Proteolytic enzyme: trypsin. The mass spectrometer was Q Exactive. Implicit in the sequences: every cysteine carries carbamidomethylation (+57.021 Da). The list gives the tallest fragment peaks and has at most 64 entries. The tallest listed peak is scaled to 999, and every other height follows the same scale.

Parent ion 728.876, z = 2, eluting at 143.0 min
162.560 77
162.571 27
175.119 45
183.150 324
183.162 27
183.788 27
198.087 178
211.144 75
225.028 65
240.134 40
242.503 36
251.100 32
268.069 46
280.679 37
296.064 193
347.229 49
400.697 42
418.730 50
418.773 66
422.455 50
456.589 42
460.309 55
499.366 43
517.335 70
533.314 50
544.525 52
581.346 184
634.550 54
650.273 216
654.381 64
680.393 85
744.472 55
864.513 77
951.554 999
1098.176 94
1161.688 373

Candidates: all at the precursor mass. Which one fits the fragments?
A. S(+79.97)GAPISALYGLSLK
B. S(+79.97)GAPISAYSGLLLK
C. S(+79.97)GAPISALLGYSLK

The peptide is S(+79.97)GAPISALYGLSLK (A).

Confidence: firm
Matched peaks: 347.229 [y3], 460.309 [y4], 517.335 [y5], 680.393 [y6], 864.513 [y8], 951.554 [y9], 1161.688 [y11], 581.346 [y11^2], 225.028 [b2], 296.064 [b3], 198.087 [b3-H3PO4], 268.069 [a3], 183.150 [PI-CO internal], 211.144 [PI internal]